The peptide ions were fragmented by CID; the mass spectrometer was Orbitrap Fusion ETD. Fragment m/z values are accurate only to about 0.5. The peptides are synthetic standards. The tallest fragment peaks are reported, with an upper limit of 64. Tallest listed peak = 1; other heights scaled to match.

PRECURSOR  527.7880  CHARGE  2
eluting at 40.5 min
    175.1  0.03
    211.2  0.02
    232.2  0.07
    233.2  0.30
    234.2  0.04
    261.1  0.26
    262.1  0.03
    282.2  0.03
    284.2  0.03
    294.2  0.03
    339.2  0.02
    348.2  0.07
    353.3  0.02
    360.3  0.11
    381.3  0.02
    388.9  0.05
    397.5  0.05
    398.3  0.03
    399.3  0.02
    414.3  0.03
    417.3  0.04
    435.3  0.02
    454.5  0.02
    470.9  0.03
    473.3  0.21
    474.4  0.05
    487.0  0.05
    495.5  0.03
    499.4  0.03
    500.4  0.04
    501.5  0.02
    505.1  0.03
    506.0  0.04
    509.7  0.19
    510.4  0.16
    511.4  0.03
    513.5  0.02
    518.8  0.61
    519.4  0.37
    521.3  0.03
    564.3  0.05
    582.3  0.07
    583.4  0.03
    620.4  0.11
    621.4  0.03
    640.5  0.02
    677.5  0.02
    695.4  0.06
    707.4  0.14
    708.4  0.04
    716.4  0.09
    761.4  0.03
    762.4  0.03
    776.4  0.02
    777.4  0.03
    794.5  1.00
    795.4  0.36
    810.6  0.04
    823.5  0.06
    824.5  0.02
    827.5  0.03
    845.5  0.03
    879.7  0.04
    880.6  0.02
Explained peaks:
| m/z | ion |
|---|---|
| 175.1 | y1 +R |
| 232.2 | y2 +G |
| 360.3 | y3 +Q |
| 473.3 | y4 +L |
| 620.4 | y5 +F |
| 707.4 | y6 +S |
| 794.5 | y7 +S |
| 261.1 | b2 +FL |
| 348.2 | b3 +S |
| 435.3 | b4 +S |
| 582.3 | b5 +F |
| 695.4 | b6 +L |
| 823.5 | b7 +Q |
| 776.4 | y7-H2O |
| 777.4 | y7-NH3 |
| 417.3 | b4-H2O |
| 564.3 | b5-H2O |
| 677.5 | b6-H2O |
| 233.2 | a2 |
| 518.8 | parent-H2O 2+ |
| 474.4 | y4 M+1 |
| 583.4 | b5 M+1 |
| 621.4 | y5 M+1 |
| 708.4 | y6 M+1 |
| 795.4 | y7 M+1 |
| 824.5 | b7 M+1 |
Suggested sequence: FLSSFLQGR
How sure: high
Calculated monoisotopic mass: 1053.5607 Da
Precursor error: +0.7 ppm
Matched intensity: 68%
Backbone bonds with an ion: 7 of 8
Observed mass: 1053.561 Da
Stretches of unproven order: F1-L2